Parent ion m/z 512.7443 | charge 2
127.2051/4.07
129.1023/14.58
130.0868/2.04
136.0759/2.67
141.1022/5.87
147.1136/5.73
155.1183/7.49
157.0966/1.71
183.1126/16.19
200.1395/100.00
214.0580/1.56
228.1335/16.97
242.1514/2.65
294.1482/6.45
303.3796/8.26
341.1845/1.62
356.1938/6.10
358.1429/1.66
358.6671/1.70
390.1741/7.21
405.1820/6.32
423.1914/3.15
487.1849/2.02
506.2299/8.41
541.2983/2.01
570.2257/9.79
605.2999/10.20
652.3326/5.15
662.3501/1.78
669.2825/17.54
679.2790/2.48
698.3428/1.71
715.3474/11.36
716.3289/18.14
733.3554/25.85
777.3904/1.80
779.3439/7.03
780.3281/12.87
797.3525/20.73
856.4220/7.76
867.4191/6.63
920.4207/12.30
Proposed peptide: NIQVM(+15.99)EM(+15.99)K, secure, 99%
Chemical formula: C41H73N11O15S2; Theoretical neutral mass: 1023.4729 Da; Explained intensity: 65%; Bond coverage: 6 of 7; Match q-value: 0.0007; Protein: Rootletin (CROCC, A0A2B4S4W2); Protein positions: 567-574; Taxon: Stylophora pistillata; Order taken from the database: N1-I2
Peak assignments:
ion	m/z
a2	200.1395
y6-CH4SO	733.3554
y6	797.3525
b2	228.1335
y1-H2O	129.1023
y6-NH3	780.3281
y5-CH4SO	605.2999
y4	570.2257
y4-CH4SO	506.2299
y6-H2O^2	390.1741
y6-H2O	779.3439
y2	294.1482
y3-H2O	405.1820
b3	356.1938
y1	147.1136
y3	423.1914
int(IQ)	242.1514
y1-NH3	130.0868

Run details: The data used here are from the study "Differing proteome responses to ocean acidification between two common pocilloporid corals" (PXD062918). Derived from Stylophora pistillata. The study asks how two pocilloporid corals, Stylophora pistillata and Pocillopora damicornis, adjust their proteomes to ocean acidification. Colonies were kept for about two months in seawater at control (~480 ppm), moderate (~940 ppm) or high (~2800 ppm) pCO2, and whole-body tissue was analysed by label-free quantitative proteomics with three or more replicates per species and treatment. The sample: material: whole body tissue; treatment: seawater pCO2 ~480 ppm (control); time: 62 days; medium: seawater at 28 C; method: Q Exactive HF, label-free. Protease used: trypsin. Spectra were acquired by HCD fragmentation.